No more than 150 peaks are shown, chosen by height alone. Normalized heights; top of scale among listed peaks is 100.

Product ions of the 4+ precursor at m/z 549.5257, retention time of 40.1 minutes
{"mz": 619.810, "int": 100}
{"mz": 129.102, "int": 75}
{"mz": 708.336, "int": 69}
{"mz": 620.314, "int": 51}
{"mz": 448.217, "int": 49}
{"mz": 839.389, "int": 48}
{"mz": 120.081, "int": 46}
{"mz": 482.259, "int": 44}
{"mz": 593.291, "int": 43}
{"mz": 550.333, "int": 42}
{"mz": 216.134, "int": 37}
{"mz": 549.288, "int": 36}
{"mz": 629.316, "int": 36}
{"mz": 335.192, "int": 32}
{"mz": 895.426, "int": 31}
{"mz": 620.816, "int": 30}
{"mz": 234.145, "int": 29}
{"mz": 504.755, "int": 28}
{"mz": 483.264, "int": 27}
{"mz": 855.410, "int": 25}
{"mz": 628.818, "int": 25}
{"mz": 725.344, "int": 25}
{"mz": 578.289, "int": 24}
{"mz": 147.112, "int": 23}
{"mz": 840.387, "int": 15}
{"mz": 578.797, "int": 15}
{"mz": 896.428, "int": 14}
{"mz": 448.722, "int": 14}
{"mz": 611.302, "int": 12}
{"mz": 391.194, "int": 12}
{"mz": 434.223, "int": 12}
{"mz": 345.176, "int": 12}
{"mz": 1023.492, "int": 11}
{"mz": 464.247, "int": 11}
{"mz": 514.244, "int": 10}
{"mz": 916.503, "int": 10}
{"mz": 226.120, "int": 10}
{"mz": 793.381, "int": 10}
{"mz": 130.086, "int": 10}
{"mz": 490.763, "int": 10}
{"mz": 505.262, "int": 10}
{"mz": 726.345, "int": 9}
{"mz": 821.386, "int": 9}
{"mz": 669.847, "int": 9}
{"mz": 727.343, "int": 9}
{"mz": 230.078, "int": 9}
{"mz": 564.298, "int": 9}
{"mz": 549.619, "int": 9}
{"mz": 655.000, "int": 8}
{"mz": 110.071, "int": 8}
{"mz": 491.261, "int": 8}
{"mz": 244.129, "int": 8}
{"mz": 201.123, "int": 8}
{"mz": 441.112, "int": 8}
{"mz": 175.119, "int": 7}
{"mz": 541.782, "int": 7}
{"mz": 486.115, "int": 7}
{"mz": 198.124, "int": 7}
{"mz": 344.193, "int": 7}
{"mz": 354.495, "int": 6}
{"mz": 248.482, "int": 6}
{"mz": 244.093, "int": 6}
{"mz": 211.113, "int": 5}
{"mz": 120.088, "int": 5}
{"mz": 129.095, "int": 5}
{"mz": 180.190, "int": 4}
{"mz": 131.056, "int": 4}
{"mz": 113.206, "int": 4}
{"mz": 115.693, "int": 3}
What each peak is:
mz,ion
147.112,y1 +K
234.145,y2 +S
335.192,y3 +T
482.259,y4 +F
725.344,y6 +DQ
839.389,y7 +N
216.134,b2 +SK
345.176,b3 +E
895.426,b8
448.217,b8^2
504.755,b9^2 +I
578.289,b10^2 +F
628.818,b11^2 +T
129.102,y1-H2O
130.086,y1-NH3
464.247,y4-H2O
593.291,y5-NH3
821.386,y7-H2O
198.124,b2-H2O
619.810,b11-H2O^2
669.847,b12-NH3^2
201.123,internal TV
230.078,internal ND
244.093,internal EN
110.071,imm H
120.081,imm F
448.722,b8^2 13C
483.264,y4 13C
620.314,b11-H2O^2 13C
620.816,b11-H2O^2 13C2
629.316,b11^2 13C
726.345,y6 13C
727.343,y6 13C2
840.387,y7 13C
896.428,b8 13C
First choice: SKEIENGHIFTVNDQFTSK as its M+1 isotope
Probability correct: 90%
Matched intensity: 70%; Protein's organism: Homo sapiens; Order not fixed by the main ion series: S1-K2, I4-H8, D14-Q15

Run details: Species of origin: Homo sapiens. Proteolysis: trypsin. For these spectra the fragmentation method was HCD.